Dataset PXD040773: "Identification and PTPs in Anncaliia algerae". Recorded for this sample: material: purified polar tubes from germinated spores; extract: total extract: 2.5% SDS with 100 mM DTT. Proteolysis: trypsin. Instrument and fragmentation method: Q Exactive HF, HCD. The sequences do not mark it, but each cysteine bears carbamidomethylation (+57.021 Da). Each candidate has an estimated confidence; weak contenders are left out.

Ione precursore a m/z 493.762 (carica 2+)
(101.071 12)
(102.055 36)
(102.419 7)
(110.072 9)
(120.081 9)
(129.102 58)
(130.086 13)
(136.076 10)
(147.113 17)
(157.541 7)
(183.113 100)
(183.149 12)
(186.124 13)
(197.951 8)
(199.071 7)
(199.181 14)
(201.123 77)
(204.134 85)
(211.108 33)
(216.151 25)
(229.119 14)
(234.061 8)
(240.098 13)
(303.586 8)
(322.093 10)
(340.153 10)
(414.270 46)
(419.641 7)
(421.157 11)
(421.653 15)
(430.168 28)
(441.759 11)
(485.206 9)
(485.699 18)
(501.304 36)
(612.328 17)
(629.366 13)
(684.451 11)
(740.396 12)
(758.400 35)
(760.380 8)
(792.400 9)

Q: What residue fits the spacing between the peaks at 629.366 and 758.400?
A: The two peaks differ by 129.034; this matches glutamate (E), residue mass 129.043.

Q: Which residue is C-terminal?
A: Lysine, written K.

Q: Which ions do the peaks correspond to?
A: imm(Q) (101.071), a1 (102.055), y1-H2O (129.102), y1-NH3 (130.086), y1 (147.113), y2-H2O (186.124), a2 (201.123), y2 (204.134), b2-H2O (211.108), b2 (229.119), b3-H2O (340.153), y4 (414.270), y5 (501.304), y6-NH3 (612.328), y6 (629.366), y7-H2O (740.396), y7 (758.400)

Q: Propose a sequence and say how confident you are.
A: EVEQSPIGK
Assignment confidence: firm, 99%